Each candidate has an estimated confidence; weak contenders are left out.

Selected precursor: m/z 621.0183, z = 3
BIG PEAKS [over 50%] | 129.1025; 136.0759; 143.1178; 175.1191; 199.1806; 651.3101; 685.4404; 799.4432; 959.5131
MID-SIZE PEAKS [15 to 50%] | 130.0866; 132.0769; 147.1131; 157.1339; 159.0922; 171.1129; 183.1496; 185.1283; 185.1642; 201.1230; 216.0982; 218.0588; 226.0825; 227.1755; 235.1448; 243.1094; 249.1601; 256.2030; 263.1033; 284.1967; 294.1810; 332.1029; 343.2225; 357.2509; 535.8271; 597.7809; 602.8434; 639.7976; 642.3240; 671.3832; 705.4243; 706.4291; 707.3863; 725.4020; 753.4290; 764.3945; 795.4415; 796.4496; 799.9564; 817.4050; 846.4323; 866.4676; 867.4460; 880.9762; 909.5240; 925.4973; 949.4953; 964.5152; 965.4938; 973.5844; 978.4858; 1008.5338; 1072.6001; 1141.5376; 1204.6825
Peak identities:
147.1131	y1+ +K
357.2509	y3+ +PL
1204.6825	y10+
602.8434	y10++
753.4290	y13++ +STL
243.1094	b2+ +NQ
129.1025	y1-H2O+
130.0866	y1-NH3+
226.0825	b2-NH3+
Proposed peptide: NQLSTLPVHLC(pam)NLPLK [unlikely]

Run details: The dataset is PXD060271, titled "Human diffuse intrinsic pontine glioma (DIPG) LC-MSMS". Sample from Homo sapiens. Recorded for this sample: material: cells; extract: anti-Flag immunoprecipitation. Protease used: trypsin. Setup: Q Exactive HF, HCD.